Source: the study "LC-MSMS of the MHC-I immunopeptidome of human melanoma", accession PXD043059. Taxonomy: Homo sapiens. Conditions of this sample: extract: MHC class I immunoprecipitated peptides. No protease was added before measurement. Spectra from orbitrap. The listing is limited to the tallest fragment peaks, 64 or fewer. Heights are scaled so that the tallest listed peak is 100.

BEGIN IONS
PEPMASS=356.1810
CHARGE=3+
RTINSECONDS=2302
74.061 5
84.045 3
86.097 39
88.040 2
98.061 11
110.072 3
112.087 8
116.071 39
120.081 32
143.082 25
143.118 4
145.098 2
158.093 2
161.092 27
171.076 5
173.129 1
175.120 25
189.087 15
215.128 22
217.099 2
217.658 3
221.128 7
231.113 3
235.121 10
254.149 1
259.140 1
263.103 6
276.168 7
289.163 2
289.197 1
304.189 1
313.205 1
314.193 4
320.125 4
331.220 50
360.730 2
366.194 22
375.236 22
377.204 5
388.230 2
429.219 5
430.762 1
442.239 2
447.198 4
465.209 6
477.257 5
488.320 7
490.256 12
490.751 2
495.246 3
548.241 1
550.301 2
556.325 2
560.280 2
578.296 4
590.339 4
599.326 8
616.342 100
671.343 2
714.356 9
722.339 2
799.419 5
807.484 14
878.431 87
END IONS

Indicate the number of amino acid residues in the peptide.
It has 9 residues.

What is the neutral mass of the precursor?
1065.521 Da, which is the difference m/z − 1.00728 multiplied by 3.

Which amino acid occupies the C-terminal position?
Arginine, symbol R.

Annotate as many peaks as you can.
{"175.120": "y1 +R", "331.220": "y2 +R", "366.194": "y6^2", "490.256": "y8^2 +TF", "189.087": "b2 +ST", "158.093": "y1-NH3", "314.193": "y2-NH3", "429.219": "y3-NH3", "599.326": "y5-NH3", "714.356": "y6-NH3", "171.076": "b2-H2O", "161.092": "a2", "263.103": "int(FD)", "320.125": "int(FDG)", "442.239": "int(GLDR)", "74.061": "immonium T", "86.097": "immonium L/I", "88.040": "immonium D", "112.087": "immonium R-NH3", "120.081": "immonium F"}

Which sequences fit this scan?
STFDGLDRR
Match confidence: confident

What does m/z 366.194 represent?
Peak m/z 366.194 -> y6^2: the last 6 residues (DGLDRR), charge 2+.

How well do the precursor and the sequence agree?
The calculated value is m/z 356.1807, and the resulting error is +0.8 ppm.

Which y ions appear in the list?
y1, y2, y6 and y8.